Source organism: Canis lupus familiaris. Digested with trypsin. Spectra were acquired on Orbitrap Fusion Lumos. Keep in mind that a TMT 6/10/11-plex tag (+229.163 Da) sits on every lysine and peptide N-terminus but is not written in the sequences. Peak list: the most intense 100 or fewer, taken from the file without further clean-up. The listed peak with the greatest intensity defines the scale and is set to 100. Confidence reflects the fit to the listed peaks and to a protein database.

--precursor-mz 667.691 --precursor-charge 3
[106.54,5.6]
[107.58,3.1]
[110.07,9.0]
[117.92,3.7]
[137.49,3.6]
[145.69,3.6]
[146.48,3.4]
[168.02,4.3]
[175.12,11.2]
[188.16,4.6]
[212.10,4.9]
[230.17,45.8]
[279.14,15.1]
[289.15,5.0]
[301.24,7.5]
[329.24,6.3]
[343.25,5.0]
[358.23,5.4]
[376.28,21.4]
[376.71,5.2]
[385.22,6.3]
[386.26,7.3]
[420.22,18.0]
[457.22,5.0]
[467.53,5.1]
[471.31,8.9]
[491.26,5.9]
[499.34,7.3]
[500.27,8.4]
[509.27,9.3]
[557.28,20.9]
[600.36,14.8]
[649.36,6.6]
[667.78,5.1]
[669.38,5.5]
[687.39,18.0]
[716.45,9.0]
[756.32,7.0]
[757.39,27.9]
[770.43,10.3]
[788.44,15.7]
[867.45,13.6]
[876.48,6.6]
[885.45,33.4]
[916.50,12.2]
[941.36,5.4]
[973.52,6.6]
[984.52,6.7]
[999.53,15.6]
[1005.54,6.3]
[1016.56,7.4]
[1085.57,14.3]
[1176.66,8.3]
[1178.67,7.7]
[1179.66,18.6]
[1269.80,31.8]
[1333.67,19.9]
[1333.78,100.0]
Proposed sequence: LQESTQTVQSLHGSTR
Estimated probability: 99%
Formula: C80[13C]4H142N25[15N]O30
Calculated monoisotopic mass: 2000.0490 Da
Bond coverage: 12 of 15
Protein: Serine/threonine-protein kinase MRCK beta (CDC42BPB, A0A8C0S663)
Protein's organism: Canis lupus
Order taken from the database: S10-L11, G13-T15
Fragment annotation:
110.07,H immonium
175.12,y1+
230.17,intact tag
279.14,y5++
343.25,b1+
420.22,y4+
471.31,b2+
557.28,y5+
600.36,b3+
669.38,b4-H2O+
687.39,b4+
757.39,y7+
770.43,b5-H2O+
788.44,b5+
867.45,y8-H2O+
885.45,y8+
916.50,b6+
984.52,y9+
999.53,b7-H2O+
1085.57,y10+